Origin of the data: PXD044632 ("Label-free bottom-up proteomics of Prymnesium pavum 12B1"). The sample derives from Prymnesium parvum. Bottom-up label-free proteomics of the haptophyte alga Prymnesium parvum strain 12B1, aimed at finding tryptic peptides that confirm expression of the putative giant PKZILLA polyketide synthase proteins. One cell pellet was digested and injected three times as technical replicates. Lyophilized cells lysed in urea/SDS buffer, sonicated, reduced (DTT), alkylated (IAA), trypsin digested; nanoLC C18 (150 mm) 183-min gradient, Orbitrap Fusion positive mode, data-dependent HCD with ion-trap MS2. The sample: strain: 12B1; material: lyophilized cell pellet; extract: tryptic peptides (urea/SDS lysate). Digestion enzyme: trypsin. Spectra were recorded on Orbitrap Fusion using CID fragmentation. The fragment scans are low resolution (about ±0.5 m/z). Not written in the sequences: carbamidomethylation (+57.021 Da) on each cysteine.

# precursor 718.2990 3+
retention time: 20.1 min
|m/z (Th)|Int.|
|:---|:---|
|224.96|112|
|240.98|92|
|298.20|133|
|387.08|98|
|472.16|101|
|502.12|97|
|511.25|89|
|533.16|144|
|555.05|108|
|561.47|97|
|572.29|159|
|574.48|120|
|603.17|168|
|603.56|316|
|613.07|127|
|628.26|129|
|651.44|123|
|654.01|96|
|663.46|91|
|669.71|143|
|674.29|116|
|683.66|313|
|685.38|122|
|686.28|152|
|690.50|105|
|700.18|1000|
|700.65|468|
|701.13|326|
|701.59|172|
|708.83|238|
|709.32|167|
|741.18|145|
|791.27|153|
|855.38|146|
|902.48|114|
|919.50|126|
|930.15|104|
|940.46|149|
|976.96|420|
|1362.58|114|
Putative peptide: TVDKEVDDDDDDEEEEKK (0.99)
Modifications: none
Calculated mass: 2151.8815 Da
Backbone bonds with an ion: 10 of 17
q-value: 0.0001
Protein's organism: Prymnesium parvum
Neutral mass: 2151.875 Da
Stretches of unproven order: T1-V2, E5-V6, E15-K17
Fragment matches:
- 298.20: b3-H2O+
- 511.25: y8++
- 533.16: y4+
- 669.71: b17+++
- 683.66: y11++
- 741.18: y12++
- 791.27: y6+ or y13++
- 855.38: y14++
- 902.48: b8+
- 919.50: y15++
- 976.96: y16++
- 1362.58: b12+